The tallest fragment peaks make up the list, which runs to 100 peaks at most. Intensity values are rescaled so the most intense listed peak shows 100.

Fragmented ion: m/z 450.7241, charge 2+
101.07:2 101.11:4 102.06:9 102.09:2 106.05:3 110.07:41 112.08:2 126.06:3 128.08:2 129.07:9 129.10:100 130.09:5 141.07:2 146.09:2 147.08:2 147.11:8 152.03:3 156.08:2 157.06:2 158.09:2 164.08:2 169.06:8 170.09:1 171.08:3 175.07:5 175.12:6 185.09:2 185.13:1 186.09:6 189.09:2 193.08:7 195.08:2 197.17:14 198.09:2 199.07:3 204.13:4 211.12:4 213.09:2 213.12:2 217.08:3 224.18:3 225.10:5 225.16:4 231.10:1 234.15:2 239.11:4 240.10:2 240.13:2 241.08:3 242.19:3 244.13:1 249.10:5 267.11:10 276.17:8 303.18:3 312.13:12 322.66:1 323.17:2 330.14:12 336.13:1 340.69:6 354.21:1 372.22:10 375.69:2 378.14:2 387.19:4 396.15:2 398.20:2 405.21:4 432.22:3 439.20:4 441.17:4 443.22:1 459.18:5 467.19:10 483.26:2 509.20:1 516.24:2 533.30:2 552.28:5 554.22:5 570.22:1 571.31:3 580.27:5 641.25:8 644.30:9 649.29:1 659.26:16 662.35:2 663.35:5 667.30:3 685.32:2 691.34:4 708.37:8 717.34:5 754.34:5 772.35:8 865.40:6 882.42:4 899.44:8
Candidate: KLAEEHSS - 99%
Modified residues: none
Formula: C37H61N11O15
Precursor error: -1.3 ppm
From protein: ATP synthase F(1) complex subunit beta, mitochondrial (ATP5F1B, P06576)
Species: Homo sapiens
Observed mass: 899.434 Da
Specificity: one end was not made by the enzyme
Fragment ions:
- y1, 106.05
- y2, 193.08
- y3, 330.14
- y4, 459.18
- y6, 659.26
- y7, 772.35
- b2, 242.19
- b5, 571.31
- b6, 708.37
- b7 2+, 398.20
- y2-H2O, 175.07
- y3-H2O, 312.13
- y4-H2O, 441.17
- y5-H2O, 570.22
- y6-H2O, 641.25
- y7-H2O, 754.34
- b2-H2O, 224.18
- b2-NH3, 225.16
- b4-NH3 2+, 213.12
- b6-NH3, 691.34
- a1, 101.11
- EEH-H2O internal, 378.14
- EEH internal, 396.15
- LAEE internal, 443.22
- AEEH internal, 467.19
- imm. E, 102.06
- imm. H, 110.07

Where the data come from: Sample: Homo sapiens. Experimental condition: strain: HCT116 RAD21-mAID-mClover OsTIR1; material: chromatin-bound protein immunoprecipitate. The digest was prepared with trypsin. The experiment used Q Exactive as its mass spectrometer. Fragment m/z values are singly charged equivalents where a charge could be assigned, and as recorded otherwise.